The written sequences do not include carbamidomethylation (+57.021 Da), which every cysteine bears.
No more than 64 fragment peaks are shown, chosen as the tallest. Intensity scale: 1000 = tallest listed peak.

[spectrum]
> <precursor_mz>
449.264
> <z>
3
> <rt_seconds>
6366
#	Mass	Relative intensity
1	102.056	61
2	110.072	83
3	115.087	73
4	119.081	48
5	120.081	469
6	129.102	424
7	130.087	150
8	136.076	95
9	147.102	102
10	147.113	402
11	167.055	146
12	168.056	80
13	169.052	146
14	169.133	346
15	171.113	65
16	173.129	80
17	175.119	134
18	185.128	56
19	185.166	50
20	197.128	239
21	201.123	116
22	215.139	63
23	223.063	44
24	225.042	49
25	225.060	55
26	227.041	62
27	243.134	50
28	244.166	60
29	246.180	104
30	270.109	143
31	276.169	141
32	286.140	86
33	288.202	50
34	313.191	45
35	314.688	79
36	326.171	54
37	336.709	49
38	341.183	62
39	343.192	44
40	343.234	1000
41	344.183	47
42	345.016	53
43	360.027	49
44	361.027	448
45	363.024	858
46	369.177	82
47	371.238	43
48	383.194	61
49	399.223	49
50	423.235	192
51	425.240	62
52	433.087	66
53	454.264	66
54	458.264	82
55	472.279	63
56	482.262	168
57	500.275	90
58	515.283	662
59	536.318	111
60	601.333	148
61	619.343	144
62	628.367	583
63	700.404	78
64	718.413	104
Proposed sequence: FKLETVLGDPVK
How sure: 99%
Modified residues: none | Calculated mass: 1344.7653 Da | Order taken from the database: F1-K2, L3-T5
Assigned peaks:
ion	m/z
y1	147.113
y2	246.180
y3	343.234
y4	458.264
y5	515.283
y6	628.367
y6(2+)	314.688
b2	276.169
b5	619.343
b6	718.413
y1-H2O	129.102
y1-NH3	130.087
b5-H2O	601.333
b6-H2O	700.404
int PV-CO	169.133
int LG	171.113
int TV-CO	173.129
int PV	197.128
int TV	201.123
int LE-CO	215.139
int LE	243.134
int GDP	270.109
int LGD	286.140
int LET-H2O	326.171
int LET	344.183
int GDPV	369.177
int LGDP	383.194
int KLET	472.279
E immonium	102.056
F immonium	120.081

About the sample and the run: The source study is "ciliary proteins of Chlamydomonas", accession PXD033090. Species: Chlamydomonas reinhardtii. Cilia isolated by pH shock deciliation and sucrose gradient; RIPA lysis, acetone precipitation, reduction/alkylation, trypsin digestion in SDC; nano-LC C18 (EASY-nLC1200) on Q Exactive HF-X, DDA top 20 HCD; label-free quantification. Experimental condition: strain: 21gr (CC-1690, mt+); genotype: wild type; material: cilia. Proteins were digested with trypsin. Fragmentation type: HCD.